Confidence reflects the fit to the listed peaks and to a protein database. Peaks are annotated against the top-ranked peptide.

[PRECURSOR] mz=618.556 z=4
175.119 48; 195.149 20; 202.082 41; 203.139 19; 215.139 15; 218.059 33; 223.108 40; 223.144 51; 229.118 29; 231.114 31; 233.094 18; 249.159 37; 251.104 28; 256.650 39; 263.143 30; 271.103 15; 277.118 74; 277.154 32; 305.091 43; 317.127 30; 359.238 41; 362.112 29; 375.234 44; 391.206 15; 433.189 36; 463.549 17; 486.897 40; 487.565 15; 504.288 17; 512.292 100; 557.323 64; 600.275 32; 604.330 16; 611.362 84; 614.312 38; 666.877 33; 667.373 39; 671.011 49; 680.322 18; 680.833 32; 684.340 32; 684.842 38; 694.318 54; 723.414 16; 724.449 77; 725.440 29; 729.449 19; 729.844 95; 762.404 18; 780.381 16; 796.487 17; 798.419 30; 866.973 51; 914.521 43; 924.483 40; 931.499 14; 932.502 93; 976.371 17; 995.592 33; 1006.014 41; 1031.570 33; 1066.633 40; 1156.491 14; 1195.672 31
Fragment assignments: 175.119: y1 +R; 375.234: y3 +LS; 512.292: y4 +H; 256.650: y4²⁺; 611.362: y5 +V; 724.449: y6 +L; 995.592: y9 +SAI; 1066.633: y10 +A; 1195.672: y11 +E; 666.877: y12²⁺ +H; 723.414: y13²⁺ +I; 866.973: y16²⁺ +GTE; 924.483: y17²⁺ +D; 1006.014: y18²⁺ +Y; 671.011: y18³⁺; 305.091: b3 +SGC(+57.02); 362.112: b4 +G; 317.127: int(C(+57.02)GV); 667.373: y12²⁺+i
Sequence: SGC(+57.02)GVYDGTEIHEASAILVHLSR
Probability correct: 0.99
Alternative assignments: none
PTMs: carbamidomethylation on C3
Molecular formula: C105H167N31O36S
Explained intensity: 37%
Bond coverage: 15 of 22
Measured neutral mass: 2470.195 Da

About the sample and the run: This sample is of Homo sapiens origin. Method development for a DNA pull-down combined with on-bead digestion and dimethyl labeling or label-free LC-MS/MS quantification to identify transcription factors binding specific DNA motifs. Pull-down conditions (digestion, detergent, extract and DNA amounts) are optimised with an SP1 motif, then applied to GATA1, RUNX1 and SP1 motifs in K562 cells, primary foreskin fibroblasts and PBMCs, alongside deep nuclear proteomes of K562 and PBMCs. Conditions of this sample: material: peripheral blood mononuclear cell nuclear extract; treatment: none (nuclear proteome); extract: nuclear extract, FASP digest; method: label-free, UPS2 spike-in. Fragmentation used: HCD.